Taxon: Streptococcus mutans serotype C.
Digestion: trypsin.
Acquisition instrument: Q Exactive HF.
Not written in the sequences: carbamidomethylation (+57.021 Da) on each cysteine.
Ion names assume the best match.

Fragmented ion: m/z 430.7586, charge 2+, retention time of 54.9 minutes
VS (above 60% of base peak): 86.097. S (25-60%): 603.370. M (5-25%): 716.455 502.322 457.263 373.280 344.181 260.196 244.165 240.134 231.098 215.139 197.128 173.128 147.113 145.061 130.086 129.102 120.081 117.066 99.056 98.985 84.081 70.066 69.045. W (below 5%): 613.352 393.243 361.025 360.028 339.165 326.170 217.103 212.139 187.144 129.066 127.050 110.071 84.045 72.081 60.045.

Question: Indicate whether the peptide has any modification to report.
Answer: Negative.

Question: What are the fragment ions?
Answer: y_1 +K (147.113), y_2 +L (260.196), y_3 +L (373.280), y_4 +E (502.322), y_5 +T (603.370), y_6 +L (716.455), b_2 +GS (145.061), y_1-H2O (129.102), y_1-NH3 (130.086), y_7-H2O^2+ (393.243), b_2-H2O (127.050), b_3-H2O (240.134), a_2 (117.066), internal-LT-CO (187.144), internal-LT-H2O (197.128), internal-LT (215.139), internal-TE (231.098), internal-LTE-H2O (326.170), internal-LTE (344.181), internal-LTEL (457.263), imm. S (60.045), imm. E-H2O (84.045), imm. K-NH3 (84.081), imm. L/I (86.097)

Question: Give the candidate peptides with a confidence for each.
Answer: GSLTELLK, confident, 99%

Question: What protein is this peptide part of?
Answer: Phenylalanine--tRNA ligase alpha subunit (pheS, Q8CWX1), residues 41 to 48.